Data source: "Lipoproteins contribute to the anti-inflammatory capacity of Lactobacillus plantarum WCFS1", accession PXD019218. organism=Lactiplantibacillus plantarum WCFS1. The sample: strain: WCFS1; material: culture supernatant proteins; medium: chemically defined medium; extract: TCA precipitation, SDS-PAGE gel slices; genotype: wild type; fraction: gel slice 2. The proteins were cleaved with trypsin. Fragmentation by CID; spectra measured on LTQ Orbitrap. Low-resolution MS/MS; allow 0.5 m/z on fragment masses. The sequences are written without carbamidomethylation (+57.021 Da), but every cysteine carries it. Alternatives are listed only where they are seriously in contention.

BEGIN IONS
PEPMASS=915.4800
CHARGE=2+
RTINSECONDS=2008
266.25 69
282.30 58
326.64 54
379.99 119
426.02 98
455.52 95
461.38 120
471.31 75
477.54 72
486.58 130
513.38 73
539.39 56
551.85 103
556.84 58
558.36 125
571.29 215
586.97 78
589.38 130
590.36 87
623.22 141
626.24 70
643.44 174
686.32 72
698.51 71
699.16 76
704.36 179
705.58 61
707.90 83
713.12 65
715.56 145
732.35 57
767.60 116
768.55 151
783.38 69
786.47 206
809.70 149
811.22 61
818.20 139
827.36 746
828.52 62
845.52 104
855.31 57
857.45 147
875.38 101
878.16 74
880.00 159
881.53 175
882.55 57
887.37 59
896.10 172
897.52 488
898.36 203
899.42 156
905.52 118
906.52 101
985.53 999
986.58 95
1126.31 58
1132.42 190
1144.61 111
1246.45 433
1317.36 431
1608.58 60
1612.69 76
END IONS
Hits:
1. IASAGIANFAPLDEQNAK (high, 90%)
Error: +7.4 ppm | Backbone bonds with an ion: 7 of 17 | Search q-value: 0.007 | Protein: Adherence protein, chitin-binding domain (lp_1697, F9UP60) | Position in protein: 82-99 | Residues whose order the peaks leave open: I1-I6, A10-L12, E14-N16, A17-K18
Peak annotations:
- 513.38: b6
- 571.29: y5-H2O
- 589.38: y5
- 686.32: y6-H2O
- 698.51: b8
- 704.36: y6
- 827.36: b9-H2O
- 845.52: b9
- 897.52: y8-NH3
- 985.53: y9
- 986.58: y9 isotope
- 1132.42: y10
- 1246.45: y11
- 1317.36: y12
- 1612.69: b16